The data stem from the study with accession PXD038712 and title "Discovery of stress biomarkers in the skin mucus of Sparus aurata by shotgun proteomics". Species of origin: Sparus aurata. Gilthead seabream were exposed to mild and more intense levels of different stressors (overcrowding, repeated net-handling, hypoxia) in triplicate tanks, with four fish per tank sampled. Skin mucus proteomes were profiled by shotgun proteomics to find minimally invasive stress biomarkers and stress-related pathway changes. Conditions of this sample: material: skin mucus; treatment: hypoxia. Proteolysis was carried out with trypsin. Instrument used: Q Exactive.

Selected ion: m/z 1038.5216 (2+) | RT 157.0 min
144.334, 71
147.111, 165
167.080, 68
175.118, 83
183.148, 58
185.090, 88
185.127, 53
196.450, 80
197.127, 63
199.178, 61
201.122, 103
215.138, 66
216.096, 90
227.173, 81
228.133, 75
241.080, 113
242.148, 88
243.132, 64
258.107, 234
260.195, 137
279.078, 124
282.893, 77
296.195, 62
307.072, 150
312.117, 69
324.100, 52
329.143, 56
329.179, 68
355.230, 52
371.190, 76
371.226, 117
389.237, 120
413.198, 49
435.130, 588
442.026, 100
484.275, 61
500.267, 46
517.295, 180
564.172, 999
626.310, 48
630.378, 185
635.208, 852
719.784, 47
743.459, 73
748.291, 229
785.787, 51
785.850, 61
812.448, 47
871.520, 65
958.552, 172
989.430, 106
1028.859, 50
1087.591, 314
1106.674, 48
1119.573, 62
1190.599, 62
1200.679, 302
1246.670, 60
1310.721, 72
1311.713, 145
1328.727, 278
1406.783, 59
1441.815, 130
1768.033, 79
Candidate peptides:
- C[+39.9949]YQEALQLESQLLQELK, fair
Observed mass: 2075.029 Da
Peak annotations:
* 147.11 = y1
* 185.13 = int(AL)
* 199.18 = int(LL-28)
* 215.14 = int(LE-28)
* 216.10 = int(SQ)
* 227.17 = int(LL)
* 242.15 = int(LQ)
* 243.13 = int(LE)
* 258.11 = int(QE)
* 260.20 = y2
* 279.08 = a2
* 307.07 = b2
* 329.14 = int(QEA)
* 329.18 = int(SQL)
* 355.23 = int(LQL)
* 371.19 = int(QLE)
* 371.23 = y3-18
* 389.24 = y3
* 435.13 = b3
* 484.28 = int(LQLE)
* 500.27 = y4-17
* 517.30 = y4
* 564.17 = b4
* 630.38 = y5
* 635.21 = b5
* 743.46 = y6
* 748.29 = b6
* 812.45 = y14-18^2
* 871.52 = y7
* 958.55 = y8
* 989.43 = b8
* 1087.59 = y9
* 1200.68 = y10
* 1310.72 = y11-18
* 1311.71 = y11-17
* 1328.73 = y11
* 1441.82 = y12